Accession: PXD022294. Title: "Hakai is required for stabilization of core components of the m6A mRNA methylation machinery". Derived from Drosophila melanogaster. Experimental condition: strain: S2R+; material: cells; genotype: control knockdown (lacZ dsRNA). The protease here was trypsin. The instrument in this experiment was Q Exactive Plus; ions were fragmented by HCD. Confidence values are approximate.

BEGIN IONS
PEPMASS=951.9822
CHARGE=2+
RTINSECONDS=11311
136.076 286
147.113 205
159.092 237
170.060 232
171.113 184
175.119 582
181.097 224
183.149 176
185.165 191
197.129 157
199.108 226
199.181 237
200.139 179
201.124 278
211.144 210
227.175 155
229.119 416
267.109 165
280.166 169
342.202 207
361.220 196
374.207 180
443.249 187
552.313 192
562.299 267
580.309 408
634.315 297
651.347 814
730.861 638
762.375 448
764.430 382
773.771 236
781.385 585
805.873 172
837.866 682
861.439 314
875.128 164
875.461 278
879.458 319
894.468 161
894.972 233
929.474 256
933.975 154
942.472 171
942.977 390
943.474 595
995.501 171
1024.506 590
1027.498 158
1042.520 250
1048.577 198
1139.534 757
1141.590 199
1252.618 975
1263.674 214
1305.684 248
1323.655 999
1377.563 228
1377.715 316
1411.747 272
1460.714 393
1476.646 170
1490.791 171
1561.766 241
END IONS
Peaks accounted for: [(175.119, "y1"), (361.220, "y3"), (634.315, "y6"), (762.375, "y7"), (861.439, "y8"), (1024.506, "y9"), (1139.534, "y10"), (1252.618, "y11"), (1323.655, "y12"), (1460.714, "y13"), (730.861, "y13^2"), (1561.766, "y14"), (781.385, "y14^2"), (894.468, "y16^2"), (229.119, "b2"), (342.202, "b3"), (443.249, "b4"), (580.309, "b5"), (651.347, "b6"), (764.430, "b7"), (879.458, "b8"), (1042.520, "b9"), (1141.590, "b10"), (562.299, "b5-H2O"), (201.124, "a2"), (552.313, "a5"), (942.977, "parent-H2O^2"), (943.474, "parent-NH3^2"), (199.181, "int. LL-CO"), (227.175, "int. LL"), (136.076, "immonium Y"), (894.972, "y16^2+i")]
Plausible peptides:
1. DLLTHALDYVQSGESVR	very strong, 99%
Intensity explained: 65% | Bonds covered: 13 of 16 | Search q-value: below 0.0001 | Taxon: Drosophila melanogaster | Neutral mass: 1901.950 Da | Order not fixed by the main ion series: S12-E14, S15-V16